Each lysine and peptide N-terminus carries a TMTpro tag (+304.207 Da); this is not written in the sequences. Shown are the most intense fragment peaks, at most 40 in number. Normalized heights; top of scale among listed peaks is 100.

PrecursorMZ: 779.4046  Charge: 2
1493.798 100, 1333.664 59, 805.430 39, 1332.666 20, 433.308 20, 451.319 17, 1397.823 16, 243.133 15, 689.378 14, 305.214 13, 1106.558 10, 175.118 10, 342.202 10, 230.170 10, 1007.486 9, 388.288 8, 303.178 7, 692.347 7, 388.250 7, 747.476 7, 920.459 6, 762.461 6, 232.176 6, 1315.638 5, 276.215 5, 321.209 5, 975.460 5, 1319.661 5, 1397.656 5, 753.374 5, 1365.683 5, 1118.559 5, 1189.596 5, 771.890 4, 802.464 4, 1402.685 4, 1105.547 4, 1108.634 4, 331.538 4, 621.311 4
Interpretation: M(+15.99)VSDIAGAW(+3.99)QR
Confidence in the match: good, 85%
Mods: oxidation on M1 and oxidation to kynurenine on W9
Molecular formula: C60[13C]7H109N17[15N]2O21S
Monoisotopic mass: 1556.7942 Da
Mass error: +0.3 ppm
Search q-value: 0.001
Taxon: Mus musculus
Neutral mass: 1556.795 Da
Fragment assignments:
1493.798 100 ?, 1333.664 59 ?, 805.430 39 y7, 1332.666 20 ?, 433.308 20 ?, 451.319 17 ?, 1397.823 16 ?, 243.133 15 ?, 689.378 14 b4-CH4SO, 305.214 13 whole tag, 1106.558 10 y10, 175.118 10 y1, 342.202 10 ?, 230.170 10 ?, 1007.486 9 y9, 388.288 8 ?, 303.178 7 y2, 692.347 7 y6, 388.250 7 ?, 747.476 7 ?, 920.459 6 y8, 762.461 6 ?, 232.176 6 ?, 1315.638 5 ?, 276.215 5 ?, 321.209 5 ?, 975.460 5 ?, 1319.661 5 ?, 1397.656 5 ?, 753.374 5 b4, 1365.683 5 b10-H2O, 1118.559 5 ?, 1189.596 5 ?, 771.890 4 ?, 802.464 4 b5-CH4SO, 1402.685 4 ?, 1105.547 4 ?, 1108.634 4 ?, 331.538 4 ?, 621.311 4 y5

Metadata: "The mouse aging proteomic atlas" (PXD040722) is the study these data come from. The biological material was derived from Mus musculus. The proteins underwent trypsin digestion. The mass spectrometer used for acquisition was Orbitrap Fusion Lumos.